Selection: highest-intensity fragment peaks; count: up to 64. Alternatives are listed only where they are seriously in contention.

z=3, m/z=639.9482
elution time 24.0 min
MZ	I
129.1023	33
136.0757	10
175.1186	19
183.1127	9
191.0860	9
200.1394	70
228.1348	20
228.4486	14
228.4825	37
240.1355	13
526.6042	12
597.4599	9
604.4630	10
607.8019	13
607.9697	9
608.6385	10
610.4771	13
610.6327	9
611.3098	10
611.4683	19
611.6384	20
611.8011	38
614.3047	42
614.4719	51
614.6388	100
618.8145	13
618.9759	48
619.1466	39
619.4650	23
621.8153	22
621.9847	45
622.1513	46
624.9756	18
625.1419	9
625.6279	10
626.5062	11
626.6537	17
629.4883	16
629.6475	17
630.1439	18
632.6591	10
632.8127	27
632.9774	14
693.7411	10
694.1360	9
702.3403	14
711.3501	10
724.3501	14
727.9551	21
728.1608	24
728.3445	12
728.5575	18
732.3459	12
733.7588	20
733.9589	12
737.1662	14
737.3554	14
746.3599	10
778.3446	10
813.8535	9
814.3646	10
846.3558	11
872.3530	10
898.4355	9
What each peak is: y8 = 872.35 | b2 +NL = 228.13 | y1-H2O = 129.10 | a2 = 200.14 | imm. Y = 136.08
Best match: NLASEKQQM(ox)GADGM(ox)YDK (60%)
Precursor neutral mass: 1916.823 Da

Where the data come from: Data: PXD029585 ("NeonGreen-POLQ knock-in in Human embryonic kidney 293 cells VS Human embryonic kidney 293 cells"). Sample: Homo sapiens. Sample details: strain: HEK-293T; material: nuclear extract; extract: mNeonGreen-Trap immunoprecipitation. The digestion used trypsin. Instrument: Orbitrap Exploris 480 (fragmentation by HCD).